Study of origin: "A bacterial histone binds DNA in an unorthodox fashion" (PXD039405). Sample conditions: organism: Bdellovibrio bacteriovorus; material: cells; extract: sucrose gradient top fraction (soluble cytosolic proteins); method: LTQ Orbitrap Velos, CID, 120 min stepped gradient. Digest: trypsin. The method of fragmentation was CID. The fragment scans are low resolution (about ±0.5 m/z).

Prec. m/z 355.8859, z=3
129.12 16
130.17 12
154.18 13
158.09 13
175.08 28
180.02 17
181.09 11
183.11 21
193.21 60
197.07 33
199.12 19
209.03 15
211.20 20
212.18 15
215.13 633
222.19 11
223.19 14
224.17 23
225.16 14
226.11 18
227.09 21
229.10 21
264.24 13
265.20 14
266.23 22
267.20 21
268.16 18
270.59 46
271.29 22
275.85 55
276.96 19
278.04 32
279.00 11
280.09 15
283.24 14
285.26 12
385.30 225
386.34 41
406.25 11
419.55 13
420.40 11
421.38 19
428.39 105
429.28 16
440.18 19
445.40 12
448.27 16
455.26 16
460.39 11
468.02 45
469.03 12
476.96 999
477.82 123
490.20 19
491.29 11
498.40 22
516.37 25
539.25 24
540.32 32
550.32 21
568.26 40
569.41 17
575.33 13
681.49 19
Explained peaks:
175.08: y1
385.30: y3
498.40: y4
428.39: y7(2+)
476.96: y8(2+)
211.20: b2
568.26: b5
550.32: b5-18
183.11: a2
386.34: y3 iso1
569.41: b5 iso1
Candidate peptides:
1) LPNDKLPLR (confidence 99%)
Mods: none
Theoretical neutral mass: 1064.6342 Da
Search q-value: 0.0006
Protein match: Pyruvate kinase (B9G79_08650, A0A1Z3N867)
Protein positions: 479-487
Precursor neutral mass: 1064.636 Da